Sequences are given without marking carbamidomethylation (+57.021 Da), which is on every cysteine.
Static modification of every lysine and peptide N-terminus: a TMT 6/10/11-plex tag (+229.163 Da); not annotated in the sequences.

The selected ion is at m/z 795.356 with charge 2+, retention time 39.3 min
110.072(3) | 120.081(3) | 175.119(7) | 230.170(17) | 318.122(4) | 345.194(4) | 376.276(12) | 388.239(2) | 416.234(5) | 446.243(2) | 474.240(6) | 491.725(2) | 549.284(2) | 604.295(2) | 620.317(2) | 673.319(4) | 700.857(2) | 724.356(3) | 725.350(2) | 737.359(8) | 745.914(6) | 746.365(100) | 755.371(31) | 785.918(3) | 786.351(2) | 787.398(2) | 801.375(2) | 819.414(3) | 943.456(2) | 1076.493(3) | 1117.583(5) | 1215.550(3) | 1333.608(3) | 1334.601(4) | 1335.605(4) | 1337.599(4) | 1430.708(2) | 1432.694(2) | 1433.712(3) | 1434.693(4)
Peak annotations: 175.119 (y_1), 549.284 (y_4), 620.317 (y_5), 819.414 (y_7), 416.234 (b_2), 604.295 (b_4), 318.122 (y_2-NH3), 1076.493 (y_10-H3PO4), 673.319 (b_5-H3PO4), 801.375 (b_6-H3PO4), 943.456 (b_8-H3PO4), 388.239 (a_2), 746.365 (p-H3PO4++), 786.351 (p-H2O++), 230.170 (cleaved tag)
Hits:
1) GEGMS[+79.9663]QAATICR, probability 99%
Mods: phosphorylation on S5; Elemental formula: C57[13C]4H106N18[15N]O24PS2; Calculated mass: 1588.6942 Da; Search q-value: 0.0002; Protein: Fumarylacetoacetase (Fah, P35505); Residues: 305-316; Observed mass: 1588.697 Da; Order not shown by the fragments: G1-E2, G3-M4, Q6-A7, T9-C11

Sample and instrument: Source species: Mus musculus. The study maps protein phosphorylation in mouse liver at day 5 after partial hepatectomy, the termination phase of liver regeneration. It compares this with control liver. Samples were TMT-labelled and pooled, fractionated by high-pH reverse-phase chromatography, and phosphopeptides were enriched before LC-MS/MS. Conditions of this sample: material: liver; extract: phosphopeptides (IMAC enrichment). The enzyme used for digestion was trypsin. Instrument used: Q Exactive Plus. Fragmentation used: HCD.